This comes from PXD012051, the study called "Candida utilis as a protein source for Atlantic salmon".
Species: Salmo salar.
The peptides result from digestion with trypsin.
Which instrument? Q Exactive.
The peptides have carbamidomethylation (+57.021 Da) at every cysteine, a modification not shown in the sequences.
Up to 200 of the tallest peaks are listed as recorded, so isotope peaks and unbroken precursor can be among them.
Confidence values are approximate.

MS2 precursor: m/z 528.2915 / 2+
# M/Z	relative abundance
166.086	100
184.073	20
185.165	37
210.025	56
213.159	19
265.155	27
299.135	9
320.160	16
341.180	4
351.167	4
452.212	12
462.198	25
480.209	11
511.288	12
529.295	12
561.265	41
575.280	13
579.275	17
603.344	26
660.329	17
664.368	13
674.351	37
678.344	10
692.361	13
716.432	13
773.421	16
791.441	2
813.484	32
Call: IVTGTGYVVF - fairly confident
Modified residues: none; Theoretical neutral mass: 1054.5699 Da; Error: -1.4 ppm; Measured neutral mass: 1054.568 Da; Peptide ends: one end was not made by the enzyme; Residues whose order the peaks leave open: I1-V2, T3-Y7
Marked peaks: 166.086 is y1, 185.165 is a2, 674.351 is b7-H2O, 265.155 is y2, 213.159 is b2, 773.421 is b8-H2O, 320.160 is int GYV, 664.368 is a7, 692.361 is b7, 511.288 is b6-H2O